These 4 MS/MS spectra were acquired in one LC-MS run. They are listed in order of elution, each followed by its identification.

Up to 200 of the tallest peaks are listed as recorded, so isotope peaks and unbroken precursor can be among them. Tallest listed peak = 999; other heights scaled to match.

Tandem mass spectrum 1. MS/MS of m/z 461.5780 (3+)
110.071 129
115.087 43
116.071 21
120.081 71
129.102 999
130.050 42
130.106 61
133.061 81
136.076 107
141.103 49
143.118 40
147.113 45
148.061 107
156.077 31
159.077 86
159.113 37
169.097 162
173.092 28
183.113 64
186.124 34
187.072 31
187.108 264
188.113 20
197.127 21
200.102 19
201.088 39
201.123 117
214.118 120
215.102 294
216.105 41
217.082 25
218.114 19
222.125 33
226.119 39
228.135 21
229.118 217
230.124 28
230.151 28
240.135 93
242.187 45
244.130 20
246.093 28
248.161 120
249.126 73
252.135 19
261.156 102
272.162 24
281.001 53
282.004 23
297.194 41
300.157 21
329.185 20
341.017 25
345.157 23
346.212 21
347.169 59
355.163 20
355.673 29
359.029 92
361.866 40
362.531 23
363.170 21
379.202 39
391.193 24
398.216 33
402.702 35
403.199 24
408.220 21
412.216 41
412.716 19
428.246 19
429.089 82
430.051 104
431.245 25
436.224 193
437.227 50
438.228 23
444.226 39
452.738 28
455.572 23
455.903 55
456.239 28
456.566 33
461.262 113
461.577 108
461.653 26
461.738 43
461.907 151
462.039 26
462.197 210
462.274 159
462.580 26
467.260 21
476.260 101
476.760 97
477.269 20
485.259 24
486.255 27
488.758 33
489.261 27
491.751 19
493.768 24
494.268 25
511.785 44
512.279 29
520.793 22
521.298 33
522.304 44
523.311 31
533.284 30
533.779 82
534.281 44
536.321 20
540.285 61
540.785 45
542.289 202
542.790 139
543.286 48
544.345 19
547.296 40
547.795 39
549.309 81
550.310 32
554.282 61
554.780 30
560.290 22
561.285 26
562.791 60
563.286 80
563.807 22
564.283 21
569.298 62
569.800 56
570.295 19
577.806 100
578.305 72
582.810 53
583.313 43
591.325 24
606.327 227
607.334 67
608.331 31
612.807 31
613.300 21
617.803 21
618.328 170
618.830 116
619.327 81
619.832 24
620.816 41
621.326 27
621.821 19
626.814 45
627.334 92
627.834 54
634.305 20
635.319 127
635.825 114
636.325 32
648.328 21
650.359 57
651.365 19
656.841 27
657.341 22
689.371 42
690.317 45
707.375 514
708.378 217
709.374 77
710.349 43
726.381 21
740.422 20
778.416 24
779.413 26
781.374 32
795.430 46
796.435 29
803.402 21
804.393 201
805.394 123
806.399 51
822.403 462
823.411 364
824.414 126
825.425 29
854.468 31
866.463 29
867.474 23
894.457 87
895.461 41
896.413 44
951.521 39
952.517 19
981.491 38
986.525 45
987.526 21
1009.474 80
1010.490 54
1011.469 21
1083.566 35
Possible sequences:
* IDAPGHRDFIKN (confidence 99%)
Monoisotopic mass: 1381.7102 Da; Explained intensity: 24%; Backbone bonds with an ion: 7 of 11; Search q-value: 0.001
What each peak is:
110.071 imm. H
120.081 imm. F
133.061 y1
201.123 a2
226.119 int. APG
229.118 b2
230.124 b2 isotope
244.130 y2-NH3
261.156 y2
272.162 a3
300.157 b3
379.202 b4-H2O
436.224 b5-H2O
437.227 b5-H2O isotope
438.228 b5-H2O 2nd isotope
455.572 prec-H2O 3+
455.903 prec-NH3 3+
456.239 prec-NH3 3+ isotope
461.577 prec 3+
461.907 prec 3+ isotope
493.768 y8 2+
494.268 y8 2+ isotope
533.284 y9-H2O 2+
533.779 y9-NH3 2+
534.281 y9-NH3 2+ isotope
542.289 y9 2+
542.790 y9 2+ isotope
569.298 y10-NH3 2+
569.800 y10-NH3 2+ isotope
577.806 y10 2+
578.305 y10 2+ isotope
618.328 y5-H2O
619.327 y5-H2O isotope
626.814 y11-NH3 2+
635.319 y11 2+
635.825 y11 2+ isotope
636.325 y11 2+ 2nd isotope
981.491 a9
986.525 y8
987.526 y8 isotope
1009.474 b9
1083.566 y9
Probably mixed in: VDTGIGMTK [z=2] - y1 147.113, b2 215.102, y2 248.161, b5 486.255, y5 549.309, y6 606.327, y7 707.375, y8 822.403

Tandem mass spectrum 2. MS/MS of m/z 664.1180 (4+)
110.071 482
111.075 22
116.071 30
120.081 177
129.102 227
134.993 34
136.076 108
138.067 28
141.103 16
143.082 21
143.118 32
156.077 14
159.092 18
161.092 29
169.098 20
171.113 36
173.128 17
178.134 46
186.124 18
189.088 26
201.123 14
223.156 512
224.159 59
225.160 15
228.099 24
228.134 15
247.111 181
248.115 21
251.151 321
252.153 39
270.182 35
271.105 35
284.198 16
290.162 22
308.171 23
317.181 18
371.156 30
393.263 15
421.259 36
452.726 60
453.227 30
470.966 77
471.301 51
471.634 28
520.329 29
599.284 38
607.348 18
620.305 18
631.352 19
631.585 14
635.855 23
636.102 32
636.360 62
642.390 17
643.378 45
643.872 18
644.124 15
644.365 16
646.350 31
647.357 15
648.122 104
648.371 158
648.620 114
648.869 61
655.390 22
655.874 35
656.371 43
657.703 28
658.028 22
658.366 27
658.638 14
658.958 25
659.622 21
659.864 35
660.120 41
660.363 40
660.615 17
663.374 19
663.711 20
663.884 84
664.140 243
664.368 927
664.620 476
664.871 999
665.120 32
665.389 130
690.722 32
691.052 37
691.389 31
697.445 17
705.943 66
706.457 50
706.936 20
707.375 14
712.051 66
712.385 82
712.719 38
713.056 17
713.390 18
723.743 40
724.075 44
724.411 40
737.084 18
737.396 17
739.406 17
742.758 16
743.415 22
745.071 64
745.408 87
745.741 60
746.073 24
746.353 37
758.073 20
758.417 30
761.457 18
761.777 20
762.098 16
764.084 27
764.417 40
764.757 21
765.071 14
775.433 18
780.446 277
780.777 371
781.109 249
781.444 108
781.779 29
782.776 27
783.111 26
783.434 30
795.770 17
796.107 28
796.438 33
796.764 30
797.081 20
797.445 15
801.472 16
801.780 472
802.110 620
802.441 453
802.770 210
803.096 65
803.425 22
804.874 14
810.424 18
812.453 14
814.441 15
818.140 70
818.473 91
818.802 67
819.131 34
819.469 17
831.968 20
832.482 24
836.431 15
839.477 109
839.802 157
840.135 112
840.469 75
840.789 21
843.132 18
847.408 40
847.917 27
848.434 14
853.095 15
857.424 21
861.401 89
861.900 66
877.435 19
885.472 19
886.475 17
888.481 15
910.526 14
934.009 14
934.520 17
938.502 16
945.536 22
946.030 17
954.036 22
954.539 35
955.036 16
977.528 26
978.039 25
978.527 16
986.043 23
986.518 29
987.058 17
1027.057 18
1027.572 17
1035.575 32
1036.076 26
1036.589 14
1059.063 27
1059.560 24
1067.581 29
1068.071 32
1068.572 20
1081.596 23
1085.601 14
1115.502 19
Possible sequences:
* HIGLVYSGM(ox)GPDYRVLVHRARKL (confidence 90%)
Monoisotopic mass: 2652.4435 Da; Explained intensity: 38%; Backbone bonds with an ion: 7 of 22; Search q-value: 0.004; Protein's organism: Homo sapiens
What each peak is:
110.071 imm. H
111.075 imm. H isotope
136.076 imm. Y
143.118 int. IG-CO
171.113 int. IG
223.156 a2
224.159 a2 isotope
225.160 a2 2nd isotope
251.151 b2
252.153 b2 isotope
270.182 int. GLV
284.198 int. IGL
290.162 b3-H2O
308.171 b3
393.263 a4
421.259 b4
470.966 y11 3+
471.301 y11 3+ isotope
471.634 y11 3+ 2nd isotope
520.329 b5
648.122 prec-CH4SO 4+
648.371 prec-CH4SO 4+ isotope
648.620 prec-CH4SO 4+ 2nd isotope
648.869 prec-CH4SO 4+ 3rd isotope
657.703 y17 3+
659.622 prec-H2O 4+
659.864 prec-NH3 4+
660.120 prec-NH3 4+ isotope
697.445 y11-NH3 2+
705.943 y11 2+
712.051 y18 3+
712.385 y18 3+ isotope
712.719 y18 3+ 2nd isotope
713.056 y18 3+ 3rd isotope
745.071 y19 3+
745.408 y19 3+ isotope
745.741 y19 3+ 2nd isotope
746.073 y19 3+ 3rd isotope
801.780 y21 3+
802.110 y21 3+ isotope
802.441 y21 3+ 2nd isotope
802.770 y21 3+ 3rd isotope
831.968 y14-NH3 2+
839.477 y22 3+
934.009 y16-NH3 2+
977.528 y17-NH3 2+
986.043 y17 2+
1035.575 y18-CH4SO 2+
1036.076 y18-CH4SO 2+ isotope
1059.063 y18-NH3 2+
1059.560 y18-NH3 2+ isotope
1067.581 y18 2+

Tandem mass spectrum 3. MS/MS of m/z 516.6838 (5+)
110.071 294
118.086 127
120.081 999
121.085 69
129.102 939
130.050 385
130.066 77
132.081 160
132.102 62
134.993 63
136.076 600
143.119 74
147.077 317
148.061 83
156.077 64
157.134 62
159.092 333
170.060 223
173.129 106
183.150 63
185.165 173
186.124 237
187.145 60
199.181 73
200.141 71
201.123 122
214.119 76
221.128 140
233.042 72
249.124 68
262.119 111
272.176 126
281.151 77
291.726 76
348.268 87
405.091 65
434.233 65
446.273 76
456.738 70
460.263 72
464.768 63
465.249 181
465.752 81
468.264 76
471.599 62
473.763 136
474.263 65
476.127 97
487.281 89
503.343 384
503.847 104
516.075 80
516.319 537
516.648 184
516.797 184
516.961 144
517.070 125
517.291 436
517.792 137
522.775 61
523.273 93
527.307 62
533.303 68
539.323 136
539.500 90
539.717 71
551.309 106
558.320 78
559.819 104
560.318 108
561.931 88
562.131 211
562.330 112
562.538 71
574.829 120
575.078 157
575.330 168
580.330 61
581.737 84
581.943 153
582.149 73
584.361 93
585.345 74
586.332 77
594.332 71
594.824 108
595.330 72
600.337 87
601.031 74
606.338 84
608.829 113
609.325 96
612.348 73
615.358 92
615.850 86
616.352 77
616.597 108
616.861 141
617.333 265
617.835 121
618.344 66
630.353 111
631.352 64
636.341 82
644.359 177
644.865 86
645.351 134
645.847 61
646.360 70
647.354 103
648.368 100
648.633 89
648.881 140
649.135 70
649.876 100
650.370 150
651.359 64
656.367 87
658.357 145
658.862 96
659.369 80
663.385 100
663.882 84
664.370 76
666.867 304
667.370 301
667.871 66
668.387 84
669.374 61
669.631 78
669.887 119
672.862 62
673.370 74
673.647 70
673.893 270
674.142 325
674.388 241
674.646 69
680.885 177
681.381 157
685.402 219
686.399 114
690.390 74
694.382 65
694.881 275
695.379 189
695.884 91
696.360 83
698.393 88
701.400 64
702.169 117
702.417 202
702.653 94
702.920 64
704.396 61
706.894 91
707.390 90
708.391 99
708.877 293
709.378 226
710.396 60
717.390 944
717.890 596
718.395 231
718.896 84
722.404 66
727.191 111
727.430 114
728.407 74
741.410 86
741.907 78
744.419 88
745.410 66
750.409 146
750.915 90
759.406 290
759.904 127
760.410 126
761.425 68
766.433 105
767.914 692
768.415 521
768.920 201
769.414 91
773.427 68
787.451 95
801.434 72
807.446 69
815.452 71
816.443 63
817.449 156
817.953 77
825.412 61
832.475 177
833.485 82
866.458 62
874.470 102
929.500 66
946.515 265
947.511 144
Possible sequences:
* WLKGVTFNVTTVDTKRRTETVQ (confidence 99%)
Monoisotopic mass: 2578.3867 Da; Explained intensity: 37%; Backbone bonds with an ion: 10 of 21; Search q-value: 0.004; Protein's organism: Homo sapiens
What each peak is:
120.081 imm. F
121.085 imm. F isotope
130.050 y1-NH3
147.077 y1
159.092 imm. W
272.176 a2
465.249 b8-NH3 2+
465.752 b8-NH3 2+ isotope
468.264 b4-NH3
473.763 b8 2+
474.263 b8 2+ isotope
551.309 y9-NH3 2+
559.819 y9 2+
560.318 y9 2+ isotope
584.361 b5
617.333 y10 2+
617.835 y10 2+ isotope
658.357 y11-NH3 2+
658.862 y11-NH3 2+ isotope
659.369 y11-NH3 2+ 2nd isotope
666.867 y11 2+
667.370 y11 2+ isotope
667.871 y11 2+ 2nd isotope
685.402 b6
686.399 b6 isotope
708.391 y12-H2O 2+
708.877 y12-NH3 2+
709.378 y12-NH3 2+ isotope
717.390 y12 2+
717.890 y12 2+ isotope
718.395 y12 2+ 2nd isotope
718.896 y12 2+ 3rd isotope
759.406 y13-NH3 2+
759.904 y13-NH3 2+ isotope
760.410 y13-NH3 2+ 2nd isotope
767.914 y13 2+
768.415 y13 2+ isotope
768.920 y13 2+ 2nd isotope
815.452 b7-NH3
817.449 y14 2+
817.953 y14 2+ isotope
832.475 b7
833.485 b7 isotope
874.470 y15 2+
946.515 b8
947.511 b8 isotope

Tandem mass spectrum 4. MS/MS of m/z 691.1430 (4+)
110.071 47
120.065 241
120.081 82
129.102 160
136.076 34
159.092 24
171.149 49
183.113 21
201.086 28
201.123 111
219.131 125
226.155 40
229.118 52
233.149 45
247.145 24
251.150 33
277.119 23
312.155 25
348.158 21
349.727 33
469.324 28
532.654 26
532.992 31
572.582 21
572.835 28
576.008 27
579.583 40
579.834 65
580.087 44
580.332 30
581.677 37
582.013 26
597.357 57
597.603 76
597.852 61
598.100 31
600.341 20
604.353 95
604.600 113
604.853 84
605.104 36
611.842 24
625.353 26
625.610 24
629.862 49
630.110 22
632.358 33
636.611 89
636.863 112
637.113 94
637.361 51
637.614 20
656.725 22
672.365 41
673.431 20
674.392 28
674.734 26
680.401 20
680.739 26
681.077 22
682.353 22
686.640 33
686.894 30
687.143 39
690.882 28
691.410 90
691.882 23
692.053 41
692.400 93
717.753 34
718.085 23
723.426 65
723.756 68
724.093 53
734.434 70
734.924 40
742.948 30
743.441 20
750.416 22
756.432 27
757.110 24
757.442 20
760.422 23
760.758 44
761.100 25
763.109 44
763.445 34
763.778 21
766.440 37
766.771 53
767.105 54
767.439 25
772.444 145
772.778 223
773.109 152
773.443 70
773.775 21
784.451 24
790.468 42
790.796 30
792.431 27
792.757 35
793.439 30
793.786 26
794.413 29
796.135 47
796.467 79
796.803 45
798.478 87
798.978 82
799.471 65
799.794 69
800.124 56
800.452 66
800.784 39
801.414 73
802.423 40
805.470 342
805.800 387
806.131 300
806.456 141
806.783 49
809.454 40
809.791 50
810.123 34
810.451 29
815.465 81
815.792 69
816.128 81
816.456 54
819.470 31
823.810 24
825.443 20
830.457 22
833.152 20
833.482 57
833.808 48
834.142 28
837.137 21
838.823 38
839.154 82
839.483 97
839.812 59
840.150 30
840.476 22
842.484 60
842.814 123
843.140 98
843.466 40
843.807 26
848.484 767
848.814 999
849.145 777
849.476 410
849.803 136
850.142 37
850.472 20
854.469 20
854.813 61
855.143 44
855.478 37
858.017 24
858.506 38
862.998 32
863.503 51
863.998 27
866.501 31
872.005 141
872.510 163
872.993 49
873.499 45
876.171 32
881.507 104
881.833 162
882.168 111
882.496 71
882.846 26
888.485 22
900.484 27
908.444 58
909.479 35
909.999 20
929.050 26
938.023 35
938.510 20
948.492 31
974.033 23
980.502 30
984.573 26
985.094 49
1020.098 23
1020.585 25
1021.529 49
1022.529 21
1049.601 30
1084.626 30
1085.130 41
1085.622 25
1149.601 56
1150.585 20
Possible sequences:
* RALKAWSVARLSQKFPKAEFVEVT (confidence 90%)
Monoisotopic mass: 2760.5439 Da; Explained intensity: 50%; Backbone bonds with an ion: 11 of 23; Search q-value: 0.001; Protein's organism: Bos taurus
What each peak is:
120.065 y1
120.081 imm. F
159.092 imm. W
201.086 int. AE
201.123 y2-H2O
219.131 y2
226.155 int. PK
229.118 int. VE
247.145 int. FV
277.119 int. EF
348.158 int. AEF
469.324 b4
532.654 b14 3+
532.992 b14 3+ isotope
581.677 b15 3+
582.013 b15 3+ isotope
656.725 b17 3+
680.401 b18 3+
680.739 b18 3+ isotope
681.077 b18 3+ 2nd isotope
686.640 prec-H2O 4+
686.894 prec-NH3 4+
687.143 prec-NH3 4+ isotope
723.426 b19 3+
723.756 b19 3+ isotope
724.093 b19 3+ 2nd isotope
734.434 b13 2+
772.444 b20 3+
772.778 b20 3+ isotope
773.109 b20 3+ 2nd isotope
773.443 b20 3+ 3rd isotope
798.478 b14 2+
798.978 b14 2+ isotope
805.470 b21 3+
805.800 b21 3+ isotope
806.131 b21 3+ 2nd isotope
848.484 b22 3+
848.814 b22 3+ isotope
849.145 b22 3+ 2nd isotope
849.476 b22 3+ 3rd isotope
862.998 b15-H2O 2+
863.503 b15-NH3 2+
863.998 b15-NH3 2+ isotope
872.005 b15 2+
872.510 b15 2+ isotope
881.507 b23 3+
984.573 b17 2+
1020.098 b18 2+
1084.626 b19 2+
1085.130 b19 2+ isotope
1149.601 y10-NH3

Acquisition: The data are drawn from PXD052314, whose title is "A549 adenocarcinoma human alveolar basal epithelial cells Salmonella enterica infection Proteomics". Organisms in this study: Escherichia coli and Homo sapiens. The study asks whether proteasome-derived peptides act as antimicrobial defense peptides and how proteasome composition changes during bacterial infection. A549 lung epithelial cells were infected with Salmonella enterica for 1 or 4 hours in triplicate and analysed by whole-cell shotgun proteomics, peptidomics of proteasome-derived peptides (MAPP) and proteasome pull-down proteomics. Conditions of this sample: strain: A549; material: cells. There was no protease digestion in this experiment. Instrument: Orbitrap Exploris 480 (fragmentation by HCD).